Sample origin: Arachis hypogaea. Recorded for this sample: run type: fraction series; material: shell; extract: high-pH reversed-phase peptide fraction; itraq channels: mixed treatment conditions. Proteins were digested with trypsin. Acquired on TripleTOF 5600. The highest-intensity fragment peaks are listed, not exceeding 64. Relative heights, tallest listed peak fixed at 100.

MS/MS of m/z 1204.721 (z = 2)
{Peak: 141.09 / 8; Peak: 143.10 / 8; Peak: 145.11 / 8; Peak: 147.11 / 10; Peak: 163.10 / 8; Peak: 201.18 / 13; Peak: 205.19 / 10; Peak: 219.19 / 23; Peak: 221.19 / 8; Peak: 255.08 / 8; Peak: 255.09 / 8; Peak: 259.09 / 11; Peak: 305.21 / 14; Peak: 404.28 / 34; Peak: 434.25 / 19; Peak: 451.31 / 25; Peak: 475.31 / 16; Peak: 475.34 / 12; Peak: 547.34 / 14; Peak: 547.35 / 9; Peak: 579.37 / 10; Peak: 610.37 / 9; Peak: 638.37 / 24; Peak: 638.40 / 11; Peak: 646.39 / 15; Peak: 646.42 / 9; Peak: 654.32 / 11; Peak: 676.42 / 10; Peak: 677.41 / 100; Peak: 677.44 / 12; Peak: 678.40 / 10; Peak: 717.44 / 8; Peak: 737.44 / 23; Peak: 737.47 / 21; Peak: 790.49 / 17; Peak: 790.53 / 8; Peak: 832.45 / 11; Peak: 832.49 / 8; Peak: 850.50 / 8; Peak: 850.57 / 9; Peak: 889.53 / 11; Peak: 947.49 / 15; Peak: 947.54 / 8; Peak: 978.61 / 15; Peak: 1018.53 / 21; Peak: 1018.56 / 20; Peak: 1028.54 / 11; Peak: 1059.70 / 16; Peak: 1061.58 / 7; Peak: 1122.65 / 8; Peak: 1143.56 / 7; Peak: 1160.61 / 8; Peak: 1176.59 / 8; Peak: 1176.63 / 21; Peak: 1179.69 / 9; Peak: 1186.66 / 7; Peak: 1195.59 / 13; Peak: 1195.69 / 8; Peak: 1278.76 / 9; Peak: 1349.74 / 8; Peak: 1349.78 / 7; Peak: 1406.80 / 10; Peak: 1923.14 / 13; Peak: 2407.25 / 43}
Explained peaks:
ion	m/z
y1+	451.31
y3+	677.41
y4+	790.49
b1+	404.28
b2+	475.31
b3+	638.37
b4+	737.44
b6+	978.61
b8+	1122.65
b10+	1278.76
b11+	1349.78
b12+	1406.80
y11-H2O++	678.40
b7-NH3+	1018.56
a3+	610.37
p-H2O++	1195.69
Match: [iTRAQ8plex]-VAYVLQGSGVAGIVLPEK[iTRAQ8plex], 99%
Cleavages seen: 12 of 17
Neutral mass: 2407.427 Da
Residues the ladder does not order: L5-Q6, G7-S8, G9-V10, I13-V14, P16-E17